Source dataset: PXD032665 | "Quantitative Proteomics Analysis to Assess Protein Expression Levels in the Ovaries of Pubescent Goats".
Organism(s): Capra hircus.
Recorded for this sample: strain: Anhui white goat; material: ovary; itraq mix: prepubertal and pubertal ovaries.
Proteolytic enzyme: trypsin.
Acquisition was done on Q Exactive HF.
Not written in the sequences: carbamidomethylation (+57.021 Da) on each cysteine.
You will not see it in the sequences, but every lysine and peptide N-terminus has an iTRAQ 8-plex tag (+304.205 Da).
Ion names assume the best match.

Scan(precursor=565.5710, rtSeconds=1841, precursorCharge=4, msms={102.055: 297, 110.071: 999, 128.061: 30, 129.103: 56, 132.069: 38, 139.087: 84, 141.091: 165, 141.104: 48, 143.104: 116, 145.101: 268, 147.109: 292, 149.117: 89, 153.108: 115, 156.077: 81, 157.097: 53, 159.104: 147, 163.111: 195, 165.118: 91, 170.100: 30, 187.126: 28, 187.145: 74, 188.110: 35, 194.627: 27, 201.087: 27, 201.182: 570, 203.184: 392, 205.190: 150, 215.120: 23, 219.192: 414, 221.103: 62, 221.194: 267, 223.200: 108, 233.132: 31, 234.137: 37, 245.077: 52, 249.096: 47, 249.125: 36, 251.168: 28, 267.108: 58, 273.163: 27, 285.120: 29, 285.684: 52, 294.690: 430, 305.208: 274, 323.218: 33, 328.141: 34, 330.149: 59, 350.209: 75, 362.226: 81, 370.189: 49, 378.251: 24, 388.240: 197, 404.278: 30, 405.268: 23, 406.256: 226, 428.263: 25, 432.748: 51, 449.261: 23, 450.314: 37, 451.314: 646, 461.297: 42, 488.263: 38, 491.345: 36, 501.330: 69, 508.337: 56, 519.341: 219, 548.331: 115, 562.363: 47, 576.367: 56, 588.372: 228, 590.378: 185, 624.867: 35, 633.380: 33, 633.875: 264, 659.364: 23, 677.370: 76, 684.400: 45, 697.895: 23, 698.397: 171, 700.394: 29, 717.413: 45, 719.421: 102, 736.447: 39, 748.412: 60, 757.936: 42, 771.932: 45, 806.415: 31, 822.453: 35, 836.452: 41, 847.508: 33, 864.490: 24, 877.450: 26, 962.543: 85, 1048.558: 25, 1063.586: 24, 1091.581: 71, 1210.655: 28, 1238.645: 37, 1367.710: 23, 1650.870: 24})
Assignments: 451.314 y1 | 588.372 y2 | 294.690 y2++ | 717.413 y3 | 864.490 y4 | 432.748 y4++ | 370.189 y6+++ | 406.256 b1 | 519.341 b2 | 590.378 b3 | 719.421 b4 | 576.367 b5++ | 633.875 b6++ | 698.397 b7++ | 771.932 b8++ | 836.452 b9++ | 700.394 y3-NH3 | 350.209 y3-H2O++ | 488.263 y5-H2O++ | 501.330 b2-H2O | 624.867 b6-H2O++ | 491.345 a2 | 633.380 int. AEK | 659.364 int. EKD-H2O | 677.370 int. EKD | 748.412 int. AEKD | 806.415 int. EKDE | 102.055 E immonium | 110.071 H immonium | 305.208 intact tag
Proposed peptide: TLAEKDEFEHK - 0.99
Modifications: only the fixed ones
Molecular formula: C80[13C]21H163N24[15N]3O30
Calculated mass: 2258.2675 Da
Cleavages seen: 10 of 10
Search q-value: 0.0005
Measured neutral mass: 2258.255 Da
Specificity: one end was not made by the enzyme
Residues whose order the peaks leave open: none